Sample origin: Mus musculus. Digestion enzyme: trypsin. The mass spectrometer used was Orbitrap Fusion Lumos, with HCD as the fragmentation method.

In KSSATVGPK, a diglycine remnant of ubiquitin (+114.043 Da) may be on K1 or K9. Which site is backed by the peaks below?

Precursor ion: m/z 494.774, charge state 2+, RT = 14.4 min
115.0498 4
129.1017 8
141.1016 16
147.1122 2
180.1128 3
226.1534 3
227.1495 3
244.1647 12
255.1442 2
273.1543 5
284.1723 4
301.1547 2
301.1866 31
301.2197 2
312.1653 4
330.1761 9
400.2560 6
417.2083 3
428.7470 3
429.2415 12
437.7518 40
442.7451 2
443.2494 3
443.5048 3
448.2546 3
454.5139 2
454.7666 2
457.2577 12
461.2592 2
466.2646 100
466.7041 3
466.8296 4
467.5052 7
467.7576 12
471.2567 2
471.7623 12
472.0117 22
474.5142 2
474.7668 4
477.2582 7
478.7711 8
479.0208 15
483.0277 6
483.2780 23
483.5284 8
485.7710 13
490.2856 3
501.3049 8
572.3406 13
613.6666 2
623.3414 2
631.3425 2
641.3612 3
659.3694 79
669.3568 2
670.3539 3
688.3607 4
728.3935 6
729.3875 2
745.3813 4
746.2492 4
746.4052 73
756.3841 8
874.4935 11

The site turns out to be K1: K(+114.04)SSATVGPK. y3+ at 301.1866, y7+ at 659.3694 and y8+ at 746.4052: consistent with K1, not with K9.

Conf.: high
Matched peaks: y1+ at 147.11; y2+ at 244.16; y3+ at 301.19; y4+ at 400.26; y5+ at 501.30; y6+ at 572.34; y7+ at 659.37; y8+ at 746.41; b2+ at 330.18; b3+ at 417.21; b6+ at 688.36; b7+ at 745.38; y1-H2O+ at 129.10; y2-H2O+ at 226.15; y7-H2O+ at 641.36; y8-H2O+ at 728.39; b2-H2O+ at 312.17; b6-H2O+ at 670.35; parent-H2O++ at 485.77